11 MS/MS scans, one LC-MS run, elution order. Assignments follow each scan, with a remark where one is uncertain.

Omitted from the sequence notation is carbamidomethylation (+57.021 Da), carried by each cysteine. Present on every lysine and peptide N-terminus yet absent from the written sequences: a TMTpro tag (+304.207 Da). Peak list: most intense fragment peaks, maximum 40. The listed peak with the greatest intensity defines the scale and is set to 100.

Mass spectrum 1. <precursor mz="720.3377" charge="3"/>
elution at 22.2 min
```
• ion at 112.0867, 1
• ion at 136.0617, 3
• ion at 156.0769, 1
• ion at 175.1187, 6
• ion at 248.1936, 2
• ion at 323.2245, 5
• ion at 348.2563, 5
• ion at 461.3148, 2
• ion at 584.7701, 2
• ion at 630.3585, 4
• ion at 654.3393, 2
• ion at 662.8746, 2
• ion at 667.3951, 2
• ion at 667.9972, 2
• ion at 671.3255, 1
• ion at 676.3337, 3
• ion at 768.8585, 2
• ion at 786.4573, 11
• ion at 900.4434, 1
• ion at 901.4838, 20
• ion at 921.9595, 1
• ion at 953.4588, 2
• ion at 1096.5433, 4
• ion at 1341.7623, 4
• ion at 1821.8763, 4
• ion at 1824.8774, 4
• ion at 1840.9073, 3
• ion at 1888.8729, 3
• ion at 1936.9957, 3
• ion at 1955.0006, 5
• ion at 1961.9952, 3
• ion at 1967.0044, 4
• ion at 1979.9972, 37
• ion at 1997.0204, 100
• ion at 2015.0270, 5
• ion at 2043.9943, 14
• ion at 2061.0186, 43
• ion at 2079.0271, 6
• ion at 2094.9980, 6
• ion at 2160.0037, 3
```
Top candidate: RHS(ph)SGSM(ox)DDRPSISAR - very low; alternatively RHSSGS(ph)M(ox)DDRPSISAR - very low; alternatively RHSS(ph)GSM(ox)DDRPSISAR - very low
These differ only in where the modification sits.
Measured neutral mass: 2157.991 Da
Peak annotations, assuming the first:
112.09 imm(R-NH3)
175.12 y1+
461.31 b1+
630.36 y6+
667.40 b3-H3PO4+
786.46 y7+
901.48 y8+

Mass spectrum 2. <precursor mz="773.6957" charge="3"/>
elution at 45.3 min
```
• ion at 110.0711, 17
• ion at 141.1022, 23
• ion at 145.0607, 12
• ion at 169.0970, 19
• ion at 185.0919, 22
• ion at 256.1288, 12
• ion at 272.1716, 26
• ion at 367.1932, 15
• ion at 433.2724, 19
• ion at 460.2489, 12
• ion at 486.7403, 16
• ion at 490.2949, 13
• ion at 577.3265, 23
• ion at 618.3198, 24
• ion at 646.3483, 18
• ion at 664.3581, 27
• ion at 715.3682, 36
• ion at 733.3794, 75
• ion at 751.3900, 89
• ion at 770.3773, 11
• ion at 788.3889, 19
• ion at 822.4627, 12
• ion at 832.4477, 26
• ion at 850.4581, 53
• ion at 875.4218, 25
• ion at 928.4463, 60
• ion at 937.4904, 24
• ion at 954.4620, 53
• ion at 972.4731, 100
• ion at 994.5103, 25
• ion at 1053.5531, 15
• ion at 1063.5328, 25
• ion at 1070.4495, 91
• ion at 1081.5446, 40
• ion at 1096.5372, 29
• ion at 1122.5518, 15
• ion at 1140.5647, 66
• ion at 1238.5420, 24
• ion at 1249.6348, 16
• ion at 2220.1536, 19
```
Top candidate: QGSSSVSGSPAPSTS(ph)GTSTPR - medium; alternatively QGSSSVSGSPAPST(ph)SGTSTPR - very low
These differ only in where the modification sits.
Protein: Voltage-dependent P/Q-type calcium channel subunit alpha (Cacna1a, A0A0G2JXK1) | Measured neutral mass: 2318.065 Da
Peak annotations, assuming the first:
141.10 int(PA-CO)
145.06 int(GS)
169.10 int(PA)
185.09 int(SP)
256.13 int(SPA)
272.17 y2+
433.27 b1+
460.25 y4+
486.74 y10-H3PO4++
490.29 b2+
577.33 b3+
618.32 y6+
646.35 b4-H2O+
664.36 b4+
733.38 b5-H2O+
751.39 b5+
788.39 y8-H3PO4+
822.46 a6+
832.45 b6-H2O+
850.46 b6+
875.42 y9-H3PO4+
937.49 b7+
972.47 y10-H3PO4+
994.51 b8+
1053.55 a9+
1063.53 b9-H2O+
1070.45 y10+
1081.54 b9+
1140.56 y12-H3PO4+
1238.54 y12+
1249.63 b11+

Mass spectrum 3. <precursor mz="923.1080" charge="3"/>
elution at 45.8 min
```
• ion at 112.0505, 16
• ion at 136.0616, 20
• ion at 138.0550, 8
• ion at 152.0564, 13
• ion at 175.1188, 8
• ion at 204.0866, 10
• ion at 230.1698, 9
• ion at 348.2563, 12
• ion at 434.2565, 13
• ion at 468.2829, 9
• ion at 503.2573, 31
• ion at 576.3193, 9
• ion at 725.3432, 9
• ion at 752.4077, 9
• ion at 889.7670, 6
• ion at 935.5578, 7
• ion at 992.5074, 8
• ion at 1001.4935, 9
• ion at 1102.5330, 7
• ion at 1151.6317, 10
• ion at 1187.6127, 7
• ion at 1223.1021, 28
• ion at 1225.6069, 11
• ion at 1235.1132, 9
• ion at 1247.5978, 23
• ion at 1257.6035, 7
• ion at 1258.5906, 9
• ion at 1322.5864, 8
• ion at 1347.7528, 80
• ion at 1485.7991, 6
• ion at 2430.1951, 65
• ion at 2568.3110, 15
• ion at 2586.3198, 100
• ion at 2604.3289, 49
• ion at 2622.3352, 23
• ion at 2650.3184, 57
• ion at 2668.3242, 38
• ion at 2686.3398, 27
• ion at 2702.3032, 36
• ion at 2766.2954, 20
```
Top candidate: EM(ox)SGPNETSS(ph)PVSEKPSGSR - medium; alternatively EM(ox)SGPNETS(ph)SPVSEKPSGSR - very low
These differ only in where the modification sits.
Protein: SRC kinase signaling inhibitor 1 (Srcin1, A0ABK0LBK2) | Measured neutral mass: 2766.302 Da
Peak annotations, assuming the first:
175.12 y1+
434.26 b1+
468.28 y6++
503.26 y5+
576.32 y8++
725.34 b4+
752.41 y12-H3PO4++
935.56 y6+
1102.53 b8-CH4SO+
1151.63 y8+
1322.59 b10-H3PO4+
1347.75 y10+

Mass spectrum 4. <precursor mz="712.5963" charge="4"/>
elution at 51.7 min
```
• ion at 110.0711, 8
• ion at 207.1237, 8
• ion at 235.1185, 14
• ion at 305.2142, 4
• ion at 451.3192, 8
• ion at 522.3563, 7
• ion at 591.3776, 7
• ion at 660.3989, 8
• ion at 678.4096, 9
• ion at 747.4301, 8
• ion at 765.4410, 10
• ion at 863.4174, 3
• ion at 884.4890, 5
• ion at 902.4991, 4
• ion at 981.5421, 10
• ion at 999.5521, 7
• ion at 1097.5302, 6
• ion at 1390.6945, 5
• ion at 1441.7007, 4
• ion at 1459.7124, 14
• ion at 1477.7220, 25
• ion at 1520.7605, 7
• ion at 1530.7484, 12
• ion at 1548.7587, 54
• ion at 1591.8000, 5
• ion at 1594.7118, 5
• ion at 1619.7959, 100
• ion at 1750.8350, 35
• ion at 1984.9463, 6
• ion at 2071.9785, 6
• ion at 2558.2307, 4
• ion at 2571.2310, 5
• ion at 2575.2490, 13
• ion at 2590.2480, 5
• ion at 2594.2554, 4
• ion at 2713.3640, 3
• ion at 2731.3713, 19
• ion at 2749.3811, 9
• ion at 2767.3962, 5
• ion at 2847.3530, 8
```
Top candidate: YRPGYSSSSTSAAMPHSSS(ph)AK - medium; alternatively YRPGYSSSSTSAAMPHSS(ph)SAK - very low
These differ only in where the modification sits.
Protein: Palmitoyltransferase ZDHHC5 (Zdhhc5, Q2THW7) | Measured neutral mass: 2846.356 Da
Peak annotations, assuming the first:
110.07 imm(H)
207.12 int(PH-CO)
235.12 int(PH)
305.21 whole tag
451.32 y1+
522.36 y2+
591.38 y3-H3PO4+
678.41 y4-H3PO4+
765.44 y5-H3PO4+
863.42 y5+
902.50 y6-H3PO4+
999.55 y7-H3PO4+
1097.53 y7+
1390.69 b10+
1459.71 b11-H2O+
1477.72 b11+
1520.76 a12+
1530.75 b12-H2O+
1548.76 b12+
1591.80 a13+
1619.80 b13+
1750.84 b14+
1984.95 b16+
2071.98 b17+
2847.35 prec+

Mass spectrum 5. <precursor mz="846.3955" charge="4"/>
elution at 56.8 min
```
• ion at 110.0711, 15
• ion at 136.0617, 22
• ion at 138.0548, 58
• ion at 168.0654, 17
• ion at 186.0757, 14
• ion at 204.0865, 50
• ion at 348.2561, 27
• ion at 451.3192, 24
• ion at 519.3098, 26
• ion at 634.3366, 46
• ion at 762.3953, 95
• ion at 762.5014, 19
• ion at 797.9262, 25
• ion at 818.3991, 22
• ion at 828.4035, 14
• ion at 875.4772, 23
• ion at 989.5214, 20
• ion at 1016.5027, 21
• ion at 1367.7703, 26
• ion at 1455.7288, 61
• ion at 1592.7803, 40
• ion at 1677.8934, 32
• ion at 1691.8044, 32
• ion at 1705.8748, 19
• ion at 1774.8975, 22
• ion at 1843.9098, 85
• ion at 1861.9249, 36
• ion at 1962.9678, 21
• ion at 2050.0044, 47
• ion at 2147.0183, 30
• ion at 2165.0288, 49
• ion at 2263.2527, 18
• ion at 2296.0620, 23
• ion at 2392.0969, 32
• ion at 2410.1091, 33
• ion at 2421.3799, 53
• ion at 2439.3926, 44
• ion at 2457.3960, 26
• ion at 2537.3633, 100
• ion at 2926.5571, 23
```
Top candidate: DVDQINMDSTSS(ph)LHGSSLHRPSTEQTR - medium; alternatively DVDQINMDSTS(ph)SLHGSSLHRPSTEQTR - very low
These differ only in where the modification sits.
Protein: Family with sequence similarity 131, member B (Fam131b, F8WFH6) | Measured neutral mass: 3381.553 Da
Peak annotations, assuming the first:
110.07 imm(H)
519.31 b2+
634.34 b3+
762.40 b4+
818.40 y7+
875.48 b5+
989.52 b6+
1455.73 y13+
1592.78 y14+
1705.87 y15+
1774.90 y16-H3PO4+
1861.92 y17-H3PO4+
1962.97 y18-H3PO4+
2050.00 y19-H3PO4+
2165.03 y20-H3PO4+
2296.06 y21-H3PO4+
2410.11 y22-H3PO4+

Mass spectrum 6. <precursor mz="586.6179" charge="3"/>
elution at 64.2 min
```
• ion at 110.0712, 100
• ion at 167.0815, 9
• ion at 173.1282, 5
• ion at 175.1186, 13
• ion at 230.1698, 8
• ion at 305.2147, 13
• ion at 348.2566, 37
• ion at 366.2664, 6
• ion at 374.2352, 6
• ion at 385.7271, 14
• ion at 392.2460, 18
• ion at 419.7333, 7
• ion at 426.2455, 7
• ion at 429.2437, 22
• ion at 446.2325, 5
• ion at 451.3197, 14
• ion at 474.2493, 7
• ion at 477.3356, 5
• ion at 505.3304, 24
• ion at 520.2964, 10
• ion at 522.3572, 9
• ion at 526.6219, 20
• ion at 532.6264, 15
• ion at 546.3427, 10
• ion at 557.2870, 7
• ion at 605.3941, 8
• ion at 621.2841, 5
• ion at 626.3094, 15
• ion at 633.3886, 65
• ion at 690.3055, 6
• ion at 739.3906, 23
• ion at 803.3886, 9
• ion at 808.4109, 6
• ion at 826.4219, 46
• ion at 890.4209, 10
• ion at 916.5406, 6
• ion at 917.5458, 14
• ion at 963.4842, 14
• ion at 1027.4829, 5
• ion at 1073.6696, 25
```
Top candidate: SIQHSIS(ph)M(ox)PAMR - fairly high; alternatively SIQHSIS(ph)MPAM(ox)R - very low
These differ only in where the modification sits.
Elemental formula: C64[13C]7H122N19[15N]2O24PS2 | Precursor mass error: -0.4 ppm | Protein: Tumor protein D52 (Tpd52, A0ABK0LBP7) | Measured neutral mass: 1756.832 Da
Peak annotations, assuming the first:
110.07 imm(H)
175.12 y1+
305.21 whole tag
385.73 b4++
392.25 b1+
429.24 b5++
474.25 y4+
477.34 a2+
505.33 b2+
520.30 b7-H3PO4++
557.29 y5-CH4SO+
605.39 a3+
621.28 y5+
633.39 b3+
690.31 y6-H3PO4+
803.39 y7-H3PO4+
890.42 y8-H3PO4+
1027.48 y9-H3PO4+

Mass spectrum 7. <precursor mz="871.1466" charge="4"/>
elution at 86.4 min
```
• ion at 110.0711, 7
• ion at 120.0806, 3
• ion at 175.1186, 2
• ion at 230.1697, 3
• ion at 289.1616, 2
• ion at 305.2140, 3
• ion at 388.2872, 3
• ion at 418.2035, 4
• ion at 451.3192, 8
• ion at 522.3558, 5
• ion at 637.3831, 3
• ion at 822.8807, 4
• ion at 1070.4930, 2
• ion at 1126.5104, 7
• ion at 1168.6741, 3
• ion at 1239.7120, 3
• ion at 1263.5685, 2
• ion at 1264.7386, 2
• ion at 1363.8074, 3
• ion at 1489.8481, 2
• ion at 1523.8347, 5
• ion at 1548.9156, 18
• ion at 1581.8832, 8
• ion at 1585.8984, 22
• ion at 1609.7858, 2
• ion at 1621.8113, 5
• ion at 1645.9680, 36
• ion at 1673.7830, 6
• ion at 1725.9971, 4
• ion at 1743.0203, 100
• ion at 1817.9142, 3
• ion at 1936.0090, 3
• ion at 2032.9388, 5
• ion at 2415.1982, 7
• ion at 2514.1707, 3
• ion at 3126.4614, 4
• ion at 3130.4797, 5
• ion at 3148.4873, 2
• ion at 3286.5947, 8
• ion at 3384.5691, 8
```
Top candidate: S(ph)IDKTEVCPWESHGQS(ph)PLEDENR - medium; alternatively SIDKT(ph)EVCPWESHGQS(ph)PLEDENR - very low
These differ only in where the modification sits.
Protein: Metabotropic glycine receptor (Gpr158, D4A6L0) | Measured neutral mass: 3480.557 Da
Peak annotations, assuming the first:
110.07 imm(H)
175.12 y1+
289.16 y2+
305.21 whole tag
418.20 y3+
1126.51 y10-H3PO4+
1263.57 y11-H3PO4+
1264.74 b6-H3PO4+
1363.81 b7-H3PO4+
1523.83 b8-H3PO4+
1621.81 b8+
1936.01 b11-H3PO4+

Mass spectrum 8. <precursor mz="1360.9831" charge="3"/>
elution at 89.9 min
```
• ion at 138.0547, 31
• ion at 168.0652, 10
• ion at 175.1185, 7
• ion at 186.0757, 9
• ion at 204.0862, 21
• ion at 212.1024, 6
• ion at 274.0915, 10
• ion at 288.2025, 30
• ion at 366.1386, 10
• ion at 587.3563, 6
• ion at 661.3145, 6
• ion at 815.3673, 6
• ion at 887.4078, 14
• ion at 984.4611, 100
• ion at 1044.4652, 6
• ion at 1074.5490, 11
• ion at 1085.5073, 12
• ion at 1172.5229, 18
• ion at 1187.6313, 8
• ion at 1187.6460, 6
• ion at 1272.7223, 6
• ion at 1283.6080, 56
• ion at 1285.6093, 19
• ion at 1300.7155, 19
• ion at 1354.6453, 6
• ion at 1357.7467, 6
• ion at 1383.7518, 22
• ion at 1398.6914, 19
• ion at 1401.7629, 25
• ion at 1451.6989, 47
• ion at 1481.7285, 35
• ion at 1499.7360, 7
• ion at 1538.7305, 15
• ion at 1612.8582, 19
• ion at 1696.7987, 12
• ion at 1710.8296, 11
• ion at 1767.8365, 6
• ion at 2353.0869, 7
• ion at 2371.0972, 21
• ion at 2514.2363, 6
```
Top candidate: RGS(ph)ETEQLLTPNPGYGTQAGTSPAPTTPPEEEDLR - fairly high; alternatively RGSET(ph)EQLLTPNPGYGTQAGTSPAPTTPPEEEDLR - very low
These differ only in where the modification sits.
Elemental formula: C164[13C]7H272N45[15N]2O66P | Precursor mass error: -0.3 ppm | Protein: Mucolipin TRP cation channel 1 (Mcoln1, D3ZRF9) | Measured neutral mass: 4079.927 Da
Peak annotations, assuming the first:
175.12 y1+
212.10 int(PN)
288.20 y2+
587.36 b3-H3PO4+
661.31 y5+
887.41 y7+
984.46 y8+
1044.47 b6+
1074.55 b7-H3PO4+
1085.51 y9+
1172.52 b7+
1187.63 b8-H3PO4+
1283.61 y11+
1285.61 b8+
1300.72 b9-H3PO4+
1354.65 y12+
1398.69 b9+
1401.76 b10-H3PO4+
1451.70 y13+
1481.73 b10-H2O+
1499.74 b10+
1538.73 y14+
1612.86 b12-H3PO4+
1696.80 y16+
1710.83 b12+
1767.84 y17+
2353.09 y23-H2O+
2371.10 y23+

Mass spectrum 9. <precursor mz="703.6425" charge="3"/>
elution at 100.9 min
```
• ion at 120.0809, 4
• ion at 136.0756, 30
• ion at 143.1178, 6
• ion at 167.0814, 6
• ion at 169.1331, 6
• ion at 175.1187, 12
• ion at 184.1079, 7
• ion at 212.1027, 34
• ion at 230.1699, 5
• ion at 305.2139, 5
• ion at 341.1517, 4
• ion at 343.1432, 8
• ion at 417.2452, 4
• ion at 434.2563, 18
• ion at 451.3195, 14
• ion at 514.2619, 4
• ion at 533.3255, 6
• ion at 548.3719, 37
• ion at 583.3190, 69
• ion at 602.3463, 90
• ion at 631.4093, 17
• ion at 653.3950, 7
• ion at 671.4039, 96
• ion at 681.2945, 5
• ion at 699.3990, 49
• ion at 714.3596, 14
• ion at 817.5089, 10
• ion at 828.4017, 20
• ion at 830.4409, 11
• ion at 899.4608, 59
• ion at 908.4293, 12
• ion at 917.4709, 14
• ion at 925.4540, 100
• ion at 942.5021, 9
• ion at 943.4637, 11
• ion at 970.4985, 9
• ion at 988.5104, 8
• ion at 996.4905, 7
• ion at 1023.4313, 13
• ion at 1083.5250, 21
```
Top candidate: EVS(ph)PMSAPNMPS(ph)IER - high
Elemental formula: C76[13C]7H140N20[15N]2O33P2S2 | Precursor mass error: +0.5 ppm | Protein: Voltage-dependent R-type calcium channel subunit alpha-1E (Cacna1e, Q07652) | Measured neutral mass: 2107.906 Da
Peak annotations:
175.12 y1+
184.11 int(PN-CO)
212.10 int(PN)
305.21 whole tag
341.15 y5++
343.14 int(PNM)
417.25 y3+
434.26 b1+
533.33 b2+
583.32 y5-H3PO4+
602.35 b3-H3PO4+
681.29 y5+
699.40 b4-H3PO4+
714.36 y6-H3PO4+
828.40 y7-H3PO4+
830.44 b5-H3PO4+
917.47 b6-H3PO4+
925.45 y8-H3PO4+
988.51 b7-H3PO4+
996.49 y9-H3PO4+
1023.43 y8+
1083.53 y10-H3PO4+

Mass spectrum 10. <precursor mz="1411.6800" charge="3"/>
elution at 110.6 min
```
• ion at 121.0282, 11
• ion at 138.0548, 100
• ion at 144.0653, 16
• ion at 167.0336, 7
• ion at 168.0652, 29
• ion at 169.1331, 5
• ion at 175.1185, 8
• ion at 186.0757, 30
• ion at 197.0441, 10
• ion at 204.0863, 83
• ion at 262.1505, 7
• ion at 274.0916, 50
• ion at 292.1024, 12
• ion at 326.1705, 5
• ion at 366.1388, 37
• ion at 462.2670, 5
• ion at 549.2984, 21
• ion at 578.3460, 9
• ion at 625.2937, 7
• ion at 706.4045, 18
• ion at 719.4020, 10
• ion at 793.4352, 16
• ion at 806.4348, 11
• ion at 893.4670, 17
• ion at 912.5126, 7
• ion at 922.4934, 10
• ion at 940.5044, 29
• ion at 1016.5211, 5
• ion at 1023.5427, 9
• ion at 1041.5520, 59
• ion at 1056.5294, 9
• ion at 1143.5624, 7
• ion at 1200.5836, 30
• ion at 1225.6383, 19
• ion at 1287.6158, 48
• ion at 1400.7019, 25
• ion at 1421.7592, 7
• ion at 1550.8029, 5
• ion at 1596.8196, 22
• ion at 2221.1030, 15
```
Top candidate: SSVQSFTPSPVEYNSPGLSSNS(ph)PVLSGSYSSGISSLSR - low; alternatively SSVQSFTPSPVEYNS(ph)PGLSSNSPVLSGSYSSGISSLSR - very low; alternatively SSVQSFTPSPVEYNSPGLS(ph)SNSPVLSGSYSSGISSLSR - very low; alternatively SSVQSFTPSPVEYNSPGLSS(ph)NSPVLSGSYSSGISSLSR - very low
These differ only in where the modification sits.
Protein: Dedicator of cytokinesis protein 4 (Dock4, A0A8I5ZNR8) | Measured neutral mass: 4232.018 Da
Peak annotations, assuming the first:
175.12 y1+
262.15 y2+
326.17 int(PVE)
462.27 y4+
549.30 y5+
578.35 b3+
706.40 b4+
719.40 y7+
793.44 b5+
806.43 y8+
893.47 y9+
912.51 a6+
922.49 b6-H2O+
940.50 b6+
1023.54 b7-H2O+
1041.55 b7+
1056.53 y10+
1143.56 y11+
1200.58 y12+
1225.64 b9+
1287.62 y13+
1400.70 y14+
1421.76 b11+
1550.80 b12+
1596.82 y16+
2221.10 y23-H3PO4+

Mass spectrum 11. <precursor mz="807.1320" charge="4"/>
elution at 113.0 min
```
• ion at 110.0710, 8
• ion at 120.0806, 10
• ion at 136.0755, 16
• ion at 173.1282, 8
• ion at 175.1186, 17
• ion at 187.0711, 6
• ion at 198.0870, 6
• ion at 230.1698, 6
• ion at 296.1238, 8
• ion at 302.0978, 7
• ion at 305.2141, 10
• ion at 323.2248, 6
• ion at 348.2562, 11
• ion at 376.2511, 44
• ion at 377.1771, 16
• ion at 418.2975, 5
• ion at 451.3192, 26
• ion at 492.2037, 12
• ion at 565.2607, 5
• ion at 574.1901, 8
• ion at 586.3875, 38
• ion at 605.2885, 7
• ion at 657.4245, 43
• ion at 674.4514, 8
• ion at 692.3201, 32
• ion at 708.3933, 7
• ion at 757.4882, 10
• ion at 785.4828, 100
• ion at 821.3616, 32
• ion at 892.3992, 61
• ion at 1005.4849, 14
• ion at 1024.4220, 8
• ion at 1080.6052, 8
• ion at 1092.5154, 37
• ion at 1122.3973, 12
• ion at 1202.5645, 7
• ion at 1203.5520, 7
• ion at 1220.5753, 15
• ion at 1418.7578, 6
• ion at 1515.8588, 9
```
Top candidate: APLAQPES(ph)PTASAGEDVQSLAESLDSDR - fairly high; alternatively APLAQPESPTAS(ph)AGEDVQSLAESLDSDR - very low
These differ only in where the modification sits.
Elemental formula: C125[13C]7H215N34[15N]2O55P | Precursor mass error: -1.8 ppm | Protein: ubiquitinyl hydrolase 1 (Otud7a, A0ABK0LYK0) | Measured neutral mass: 3224.499 Da
Peak annotations, assuming the first:
175.12 y1+
187.07 int(GE)
302.10 int(GED)
305.21 whole tag
348.26 a1+
376.25 b1+
377.18 y3+
492.20 y4+
586.39 b3+
605.29 y5+
657.42 b4+
692.32 y6+
757.49 a5+
785.48 b5+
821.36 y7+
892.40 y8+
1005.48 y9+
1080.61 b8-H3PO4+
1092.52 y10+
1202.56 y11-H2O+
1203.55 y11-NH3+
1220.58 y11+

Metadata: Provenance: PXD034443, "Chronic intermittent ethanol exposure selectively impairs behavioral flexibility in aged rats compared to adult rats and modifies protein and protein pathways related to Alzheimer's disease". The sample comes from Rattus norvegicus. enzyme=trypsin. Spectrometer: Q Exactive HF.